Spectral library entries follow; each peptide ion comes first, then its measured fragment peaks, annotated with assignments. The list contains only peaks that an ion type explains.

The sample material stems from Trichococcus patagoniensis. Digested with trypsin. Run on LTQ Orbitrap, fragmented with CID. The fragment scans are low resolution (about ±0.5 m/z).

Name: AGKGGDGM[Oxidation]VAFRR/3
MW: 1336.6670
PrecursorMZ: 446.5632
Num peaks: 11
175.13 30 y1+
398.23 121 y6++
404.02 304 y11+++
423.10 278 y12+++
426.65 282 y7++
484.35 37 y8++
486.21 66 b6+
512.76 101 y9++
541.22 999 y10++
605.54 59 y11++
690.15 46 b8+
Match probability: 99%

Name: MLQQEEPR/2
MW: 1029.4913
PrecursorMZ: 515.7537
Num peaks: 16
244.92 331 b2+
272.18 893 y2+
373.09 141 b3+
393.58 913 y6++
401.21 531 y3+
450.38 148 y7++
501.08 202 b4+
507.04 827 parent-H2O++
530.36 348 y4+
630.14 397 b5+
658.26 878 y5+
759.19 613 b6+
760.17 71 b6+ isotope
769.22 111 y6-NH3+
786.32 999 y6+
899.32 91 y7+
Match probability: 99%

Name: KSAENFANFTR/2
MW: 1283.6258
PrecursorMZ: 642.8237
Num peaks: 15
513.34 148 b5-NH3+
537.34 192 y4+
608.43 258 y5+
633.96 999 parent-H2O++
755.42 284 y6+
756.41 104 y6+ isotope
869.31 408 y7+
870.29 94 y7+ isotope
998.54 214 y8+
999.60 70 y8+ isotope
1069.48 442 y9+
1070.52 129 y9+ isotope
1110.71 105 b10+
1156.50 879 y10+
1157.56 123 y10+ isotope
Match probability: 99%

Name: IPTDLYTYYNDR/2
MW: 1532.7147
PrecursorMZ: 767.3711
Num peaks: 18
427.11 185 b4+
540.15 245 b5+
567.21 152 y4+
653.40 98 y10-H2O++
702.01 141 y11-H2O++
703.24 168 b6+
710.88 901 y11++
730.32 179 y5+
758.47 344 parent-H2O++
759.14 189 parent-NH3++
831.36 578 y6+
832.23 197 y6+ isotope
994.47 999 y7+
995.44 85 y7+ isotope
1107.49 245 y8+
1305.77 78 y10-H2O+
1323.38 251 y10+
1324.51 136 y10+ isotope
Match probability: 99%